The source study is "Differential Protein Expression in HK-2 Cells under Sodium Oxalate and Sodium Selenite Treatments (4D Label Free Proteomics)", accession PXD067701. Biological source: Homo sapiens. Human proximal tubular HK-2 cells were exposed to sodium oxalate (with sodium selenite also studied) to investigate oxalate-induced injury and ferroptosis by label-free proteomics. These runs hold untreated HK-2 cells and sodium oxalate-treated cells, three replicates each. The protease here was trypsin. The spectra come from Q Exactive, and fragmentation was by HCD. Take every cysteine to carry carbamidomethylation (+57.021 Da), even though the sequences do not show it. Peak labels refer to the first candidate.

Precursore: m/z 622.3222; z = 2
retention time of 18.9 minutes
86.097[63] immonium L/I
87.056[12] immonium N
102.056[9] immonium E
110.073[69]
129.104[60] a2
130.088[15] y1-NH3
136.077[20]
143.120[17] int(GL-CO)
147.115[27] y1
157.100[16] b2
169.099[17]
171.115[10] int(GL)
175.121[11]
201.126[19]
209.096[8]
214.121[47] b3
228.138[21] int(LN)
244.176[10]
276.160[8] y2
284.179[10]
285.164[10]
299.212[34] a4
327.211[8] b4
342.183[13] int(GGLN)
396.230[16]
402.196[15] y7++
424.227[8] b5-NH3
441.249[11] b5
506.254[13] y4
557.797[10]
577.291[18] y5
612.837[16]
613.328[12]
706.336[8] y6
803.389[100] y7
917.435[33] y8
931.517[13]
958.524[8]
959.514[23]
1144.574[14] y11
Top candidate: VGGLNPEATEEK (confident)
Explained intensity: 68% | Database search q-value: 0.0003 | Precursor neutral mass: 1242.630 Da | Stretches of unproven order: T9-E10